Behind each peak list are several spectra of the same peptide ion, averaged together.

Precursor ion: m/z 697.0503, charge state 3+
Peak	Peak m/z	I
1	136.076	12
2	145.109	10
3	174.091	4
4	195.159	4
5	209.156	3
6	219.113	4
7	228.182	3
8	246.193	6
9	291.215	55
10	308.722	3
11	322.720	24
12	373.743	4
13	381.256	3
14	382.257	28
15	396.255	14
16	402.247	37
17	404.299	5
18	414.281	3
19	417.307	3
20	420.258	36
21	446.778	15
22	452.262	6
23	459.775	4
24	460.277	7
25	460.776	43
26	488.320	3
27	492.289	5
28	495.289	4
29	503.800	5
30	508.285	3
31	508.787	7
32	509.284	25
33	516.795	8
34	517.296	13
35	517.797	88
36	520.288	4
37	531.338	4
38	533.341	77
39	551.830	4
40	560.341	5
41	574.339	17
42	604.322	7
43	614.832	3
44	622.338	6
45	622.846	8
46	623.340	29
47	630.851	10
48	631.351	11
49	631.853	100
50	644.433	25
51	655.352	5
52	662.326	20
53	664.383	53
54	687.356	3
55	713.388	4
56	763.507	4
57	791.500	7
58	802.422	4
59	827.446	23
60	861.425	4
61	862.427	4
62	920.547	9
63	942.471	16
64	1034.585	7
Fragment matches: y1 +K(itraq4) = 291.215 | y2 +E = 420.258 | y3 +L = 533.341 | y4 +M = 664.383 | y5 +Y = 827.446 | y6 +D = 942.471 | b1 +(itraq4)-K(itraq4) = 417.307 | b1++ = 209.156 | b3 +LN = 644.433 | b3++ = 322.720 | b4 +F = 791.500 | b4++ = 396.255 | b5 +E = 920.547 | b5++ = 460.776 | b6 +N = 1034.585 | b6++ = 517.797 | b7++ +L = 574.339 | b8++ +D = 631.853 | b9++ +Y = 713.388 | y2-H2O = 402.247 | b5-NH3++ = 452.262 | b6-H2O++ = 508.787 | b6-NH3++ = 509.284 | b8-H2O++ = 622.846 | b8-NH3++ = 623.340 | a4 = 763.507 | imm. Y = 136.076 | whole tag = 145.109
Peptide matches:
* (itraq4)-K(itraq4)LNFENLDYMLEK(itraq4) (prob. 0.99)
Mods: an iTRAQ 4-plex tag on the N-terminus, an iTRAQ 4-plex tag on K1 and an iTRAQ 4-plex tag on K13
Molecular formula: C87[13C]9H153N20[15N]3O26S
Calculated monoisotopic mass: 2088.1291 Da

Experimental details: Organism(s): Plasmodium falciparum. Acquired with HCD fragmentation.